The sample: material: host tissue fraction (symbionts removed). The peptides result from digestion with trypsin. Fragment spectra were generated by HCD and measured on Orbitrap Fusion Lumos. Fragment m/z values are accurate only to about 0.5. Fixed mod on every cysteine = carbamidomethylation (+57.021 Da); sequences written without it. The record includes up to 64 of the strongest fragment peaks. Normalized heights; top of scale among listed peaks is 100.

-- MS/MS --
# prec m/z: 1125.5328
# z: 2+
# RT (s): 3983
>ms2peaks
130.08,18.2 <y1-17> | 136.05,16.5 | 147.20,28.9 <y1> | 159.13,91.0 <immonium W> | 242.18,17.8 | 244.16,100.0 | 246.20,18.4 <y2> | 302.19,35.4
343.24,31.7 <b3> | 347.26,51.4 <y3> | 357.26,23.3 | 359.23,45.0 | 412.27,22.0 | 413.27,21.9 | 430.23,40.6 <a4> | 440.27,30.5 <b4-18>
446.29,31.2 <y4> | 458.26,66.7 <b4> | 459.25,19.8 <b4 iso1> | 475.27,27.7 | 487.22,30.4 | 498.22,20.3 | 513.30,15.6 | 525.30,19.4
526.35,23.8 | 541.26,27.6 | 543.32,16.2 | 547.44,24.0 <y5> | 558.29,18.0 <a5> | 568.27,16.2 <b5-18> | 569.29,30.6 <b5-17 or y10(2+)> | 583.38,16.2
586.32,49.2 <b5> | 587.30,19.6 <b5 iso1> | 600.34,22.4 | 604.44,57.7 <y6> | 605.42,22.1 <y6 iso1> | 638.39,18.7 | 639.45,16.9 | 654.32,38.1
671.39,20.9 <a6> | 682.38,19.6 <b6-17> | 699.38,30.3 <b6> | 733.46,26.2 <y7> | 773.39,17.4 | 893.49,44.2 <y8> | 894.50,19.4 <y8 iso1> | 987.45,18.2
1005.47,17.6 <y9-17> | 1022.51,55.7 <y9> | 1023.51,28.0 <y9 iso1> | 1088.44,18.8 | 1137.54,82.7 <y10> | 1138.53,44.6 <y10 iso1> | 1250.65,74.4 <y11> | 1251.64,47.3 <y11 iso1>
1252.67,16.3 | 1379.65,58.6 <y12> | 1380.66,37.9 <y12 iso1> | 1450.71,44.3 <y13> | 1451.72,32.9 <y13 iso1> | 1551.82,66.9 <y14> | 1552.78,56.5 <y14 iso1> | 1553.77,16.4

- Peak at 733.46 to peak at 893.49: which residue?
  It works out to 160.03, which fits cysteine (C) with carbamidomethylation (residue mass 160.03).

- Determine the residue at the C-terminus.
  That is lysine (K).

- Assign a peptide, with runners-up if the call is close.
  VGWDQITAELDECEGTVTVK [99%]

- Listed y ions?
  y1, y2, y3, y4, y5, y6, y7, y8, y9, y10, y11, y12, y13 and y14.